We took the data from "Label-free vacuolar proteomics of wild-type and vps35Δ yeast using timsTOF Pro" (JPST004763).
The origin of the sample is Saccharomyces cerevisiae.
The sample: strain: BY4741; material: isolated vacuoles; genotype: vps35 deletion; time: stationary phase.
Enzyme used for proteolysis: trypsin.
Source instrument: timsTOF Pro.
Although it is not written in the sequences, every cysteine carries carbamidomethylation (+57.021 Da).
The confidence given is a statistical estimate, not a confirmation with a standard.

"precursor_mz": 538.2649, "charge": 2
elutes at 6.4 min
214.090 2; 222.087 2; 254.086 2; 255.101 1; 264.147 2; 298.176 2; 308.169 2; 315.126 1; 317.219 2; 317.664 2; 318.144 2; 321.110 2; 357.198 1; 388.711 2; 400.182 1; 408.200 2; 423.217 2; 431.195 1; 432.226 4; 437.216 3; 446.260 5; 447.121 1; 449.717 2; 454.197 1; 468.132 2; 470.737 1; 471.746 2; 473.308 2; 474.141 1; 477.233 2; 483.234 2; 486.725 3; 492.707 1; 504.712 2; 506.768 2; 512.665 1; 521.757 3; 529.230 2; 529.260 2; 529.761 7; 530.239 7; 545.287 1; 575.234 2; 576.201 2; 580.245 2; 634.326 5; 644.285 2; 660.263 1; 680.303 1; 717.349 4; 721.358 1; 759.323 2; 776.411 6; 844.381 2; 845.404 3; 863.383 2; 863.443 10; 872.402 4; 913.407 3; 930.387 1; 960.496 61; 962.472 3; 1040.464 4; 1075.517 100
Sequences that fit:
- DPSSKDELGK | 99%
Mods: none
Theoretical neutral mass: 1074.5193 Da
Mass error: -3.8 ppm
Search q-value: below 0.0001
Protein: Vacuolar protein-sorting-associated protein 36 (VPS36, Q06696)
Observed mass: 1074.515 Da
Fragment matches: 317.219: y3, 388.711: y7++, 423.217: y8-H2O++, 432.226: y8++, 446.260: y4, 471.746: y9-H2O++, 529.260: parent-H2O++, 529.761: parent-NH3++, 644.285: internal PSSKDE, 759.323: b7, 776.411: y7, 863.443: y8, 872.402: b8, 960.496: y9